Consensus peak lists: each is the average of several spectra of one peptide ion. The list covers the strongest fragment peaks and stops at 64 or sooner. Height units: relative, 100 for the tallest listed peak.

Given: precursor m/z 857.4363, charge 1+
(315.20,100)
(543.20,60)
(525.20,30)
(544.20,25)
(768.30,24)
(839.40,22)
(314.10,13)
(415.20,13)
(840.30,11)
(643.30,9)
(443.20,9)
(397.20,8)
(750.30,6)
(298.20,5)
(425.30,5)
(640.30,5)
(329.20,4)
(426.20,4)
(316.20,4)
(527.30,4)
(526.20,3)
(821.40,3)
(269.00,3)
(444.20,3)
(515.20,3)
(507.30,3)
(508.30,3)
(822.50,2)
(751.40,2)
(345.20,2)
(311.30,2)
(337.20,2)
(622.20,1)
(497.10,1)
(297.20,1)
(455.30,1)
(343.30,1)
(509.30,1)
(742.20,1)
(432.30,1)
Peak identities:
* 315.20 = y3 +PQA
* 443.20 = y4 +Q
* 643.30 = y6 +VT
* 314.10 = b3 +DVV
* 415.20 = b4 +T
* 543.20 = b5 +Q
* 640.30 = b6 +P
* 768.30 = b7 +Q
* 397.20 = b4-H2O
* 525.20 = b5-H2O
* 750.30 = b7-H2O
* 839.40 = parent-H2O
* 444.20 = y4 13C
* 526.20 = b5-H2O 13C
* 751.40 = b7-H2O 13C
Ranked matches:
#1 DVVTQPQA (almost certain, 99%)
Mods: none; Molecular formula: C36H60N10O14; Order not fixed by the main ion series: D1-V2

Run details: The sample under study is from Escherichia coli. The data were collected using CID fragmentation. Fragment m/z values are accurate only to about 0.5.